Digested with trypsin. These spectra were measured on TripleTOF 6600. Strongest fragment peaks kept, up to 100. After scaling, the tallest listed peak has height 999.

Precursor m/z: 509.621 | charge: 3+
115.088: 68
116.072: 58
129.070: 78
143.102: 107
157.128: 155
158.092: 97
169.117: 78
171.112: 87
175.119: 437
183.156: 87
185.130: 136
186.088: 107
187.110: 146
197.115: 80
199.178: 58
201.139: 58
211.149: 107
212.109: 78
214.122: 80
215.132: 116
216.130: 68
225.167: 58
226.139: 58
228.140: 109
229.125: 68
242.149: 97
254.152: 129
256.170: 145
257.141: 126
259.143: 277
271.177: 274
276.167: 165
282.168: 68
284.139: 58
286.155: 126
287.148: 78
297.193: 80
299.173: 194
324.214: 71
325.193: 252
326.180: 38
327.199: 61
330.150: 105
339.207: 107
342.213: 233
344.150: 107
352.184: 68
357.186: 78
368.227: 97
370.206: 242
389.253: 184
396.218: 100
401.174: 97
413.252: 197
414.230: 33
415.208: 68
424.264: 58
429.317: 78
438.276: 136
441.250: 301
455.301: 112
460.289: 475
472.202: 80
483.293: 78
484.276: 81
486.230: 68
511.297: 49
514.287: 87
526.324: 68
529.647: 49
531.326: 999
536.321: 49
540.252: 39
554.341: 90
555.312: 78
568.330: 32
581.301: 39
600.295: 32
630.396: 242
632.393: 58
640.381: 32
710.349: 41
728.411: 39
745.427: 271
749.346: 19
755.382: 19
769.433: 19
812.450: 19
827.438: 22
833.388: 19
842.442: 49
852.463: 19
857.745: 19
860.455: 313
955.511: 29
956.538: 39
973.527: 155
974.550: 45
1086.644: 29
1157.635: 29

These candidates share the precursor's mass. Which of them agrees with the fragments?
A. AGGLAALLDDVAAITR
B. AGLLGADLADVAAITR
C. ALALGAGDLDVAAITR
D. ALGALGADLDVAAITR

Answer: A (AGGLAALLDDVAAITR).

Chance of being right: 99%
Peak labels: 531.326: y5 | 460.289: y4 | 175.119: y1 | 860.455: y8 | 441.250: b6 | 259.143: y2-17 | 271.177: a4 | 745.427: y7 | 370.206: b5 | 630.396: y6 | 342.213: a5 | 413.252: a6 | 299.173: b4 | 389.253: y3 | 276.167: y2 | 973.527: y9 | 185.130: int LA | 186.088: b3 | 158.092: a3 | 242.149: int GLA | 171.112: int GL | 536.321: b7-18 | 842.442: y8-18 | 728.411: y15^2 | 955.511: y9-18 | 1157.635: y11